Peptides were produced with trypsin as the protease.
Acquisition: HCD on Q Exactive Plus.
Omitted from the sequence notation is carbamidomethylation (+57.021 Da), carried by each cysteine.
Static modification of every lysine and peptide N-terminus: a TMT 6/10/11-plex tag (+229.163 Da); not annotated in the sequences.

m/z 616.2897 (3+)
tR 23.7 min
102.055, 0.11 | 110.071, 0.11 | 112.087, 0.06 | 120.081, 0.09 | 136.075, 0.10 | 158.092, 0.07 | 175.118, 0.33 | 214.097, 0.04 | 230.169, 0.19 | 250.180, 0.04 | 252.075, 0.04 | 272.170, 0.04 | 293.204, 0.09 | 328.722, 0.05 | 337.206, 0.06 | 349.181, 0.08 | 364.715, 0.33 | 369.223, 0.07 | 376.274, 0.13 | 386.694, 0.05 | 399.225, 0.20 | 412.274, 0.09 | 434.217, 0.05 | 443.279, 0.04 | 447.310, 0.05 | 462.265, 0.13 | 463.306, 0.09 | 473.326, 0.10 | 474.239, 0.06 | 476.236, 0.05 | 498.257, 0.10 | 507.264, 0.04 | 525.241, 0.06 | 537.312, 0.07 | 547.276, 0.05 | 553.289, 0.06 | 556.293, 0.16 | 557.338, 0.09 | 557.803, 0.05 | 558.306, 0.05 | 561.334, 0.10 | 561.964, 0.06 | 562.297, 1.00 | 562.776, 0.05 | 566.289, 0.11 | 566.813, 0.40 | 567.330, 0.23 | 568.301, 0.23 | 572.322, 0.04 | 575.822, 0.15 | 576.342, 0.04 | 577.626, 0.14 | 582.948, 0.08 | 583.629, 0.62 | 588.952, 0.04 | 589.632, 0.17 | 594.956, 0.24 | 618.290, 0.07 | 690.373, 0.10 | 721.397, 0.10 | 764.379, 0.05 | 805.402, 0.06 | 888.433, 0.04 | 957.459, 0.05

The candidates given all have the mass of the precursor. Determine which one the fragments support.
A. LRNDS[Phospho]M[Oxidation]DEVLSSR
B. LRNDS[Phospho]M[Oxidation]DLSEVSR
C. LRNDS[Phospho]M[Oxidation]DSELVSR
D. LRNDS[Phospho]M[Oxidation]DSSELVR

Which one? A, LRNDS[Phospho]M[Oxidation]DEVLSSR.

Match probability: 99%
Peak identities: 175.118 y1; 349.181 y3; 462.265 y4; 561.334 y5; 690.373 y6; 805.402 y7; 250.180 b2 2+; 364.715 b4 2+; 158.092 y1-NH3; 888.433 y8-CH4SO; 399.225 b5-H3PO4 2+; 583.629 precursor-H3PO4 3+; 594.956 precursor-CH4SO 3+; 102.055 imm. E; 112.087 imm. R-NH3; 230.169 intact tag